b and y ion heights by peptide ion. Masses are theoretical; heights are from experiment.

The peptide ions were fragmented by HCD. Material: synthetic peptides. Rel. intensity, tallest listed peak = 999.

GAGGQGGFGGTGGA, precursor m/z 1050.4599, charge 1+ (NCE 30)
#1 186.0873:129 "b3"
#2 204.0979:172 "y3"
#3 243.1088:97 "b4"
#4 305.1456:311 "y4"
#5 362.1670:311 "y5"
#6 371.1674:204 "b5"
#7 419.1885:817 "y6"
#8 428.1888:118 "b6"
#9 485.2103:494 "b7"
#10 566.2569:999 "y7"
#11 623.2784:677 "y8"
#12 632.2787:719 "b8"
#13 680.2998:644 "y9"
#14 689.3002:537 "b9"
#15 746.3217:419 "b10"
#16 847.3693:537 "b11"
#17 865.3799:172 "y11"
#18 904.3907:462 "b12"
#19 922.4013:333 "y12"
#20 961.4122:301 "b13"

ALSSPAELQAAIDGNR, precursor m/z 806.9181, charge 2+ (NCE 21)
#1 175.1190:46 "y1"
#2 185.1284:154 "b2"
#3 272.1605:61 "b3"
#4 346.1833:138 "y3"
#5 359.1925:92 "b4"
#6 456.2453:31 "b5"
#7 461.2103:307 "y4"
#8 527.2824:46 "b6"
#9 574.2944:169 "y5"
#10 627.8255:999 "y12(2+)"
#11 645.3315:230 "y6"
#12 656.3250:108 "b7"
#13 671.3415:369 "y13(2+)"
#14 714.8575:415 "y14(2+)"
#15 716.3686:292 "y7"
#16 769.4091:108 "b8"
#17 771.3995:15 "y15(2+)"
#18 844.4272:277 "y8"
#19 897.4677:92 "b9"
#20 957.5112:246 "y9"
#21 968.5048:108 "b10"
#22 1039.5419:92 "b11"
#23 1086.5538:92 "y10"
#24 1152.6259:92 "b12"
#25 1157.5909:46 "y11"
#26 1254.6437:522 "y12"
#27 1267.6528:31 "b13"
#28 1341.6757:61 "y13"
#29 1428.7078:77 "y14"

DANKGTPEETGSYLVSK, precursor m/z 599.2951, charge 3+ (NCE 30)
#1 147.1128:210 "y1"
#2 187.0713:190 "b2"
#3 234.1448:430 "y2"
#4 294.1428:30 "b6(2+)"
#5 333.2133:330 "y3"
#6 342.6692:60 "b7(2+)"
#7 407.1905:50 "b8(2+)"
#8 427.7346:50 "y8(2+)"
#9 429.2092:450 "b4"
#10 446.2973:250 "y4"
#11 486.2307:120 "b5"
#12 587.2784:639 "b6"
#13 605.3035:450 "y11(2+)"
#14 609.3607:180 "y5"
#15 696.3926:350 "y6"
#16 753.4141:999 "y7"
#17 805.4070:60 "y15(2+)"
#18 813.3737:240 "b8"
#19 854.4618:749 "y8"
#20 942.4163:170 "b9"
#21 983.5044:400 "y9"
#22 1112.5470:110 "y10"
#23 1209.5997:60 "y11"

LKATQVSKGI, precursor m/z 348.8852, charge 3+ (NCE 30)
#1 132.1019:70 "y1"
#2 159.1128:10 "y3(2+)"
#3 189.1234:130 "y2"
#4 202.6288:20 "y4(2+)"
#5 242.1863:220 "b2"
#6 252.1630:20 "y5(2+)"
#7 271.6685:30 "b5(2+)"
#8 313.2234:110 "b3"
#9 317.2183:450 "y3"
#10 404.2504:999 "y4"
#11 414.2711:70 "b4"
#12 466.2822:110 "y9(2+)"
#13 503.3188:260 "y5"
#14 542.3297:80 "b5"
#15 631.3774:10 "y6"
#16 732.4250:20 "y7"
#17 803.4622:10 "y8"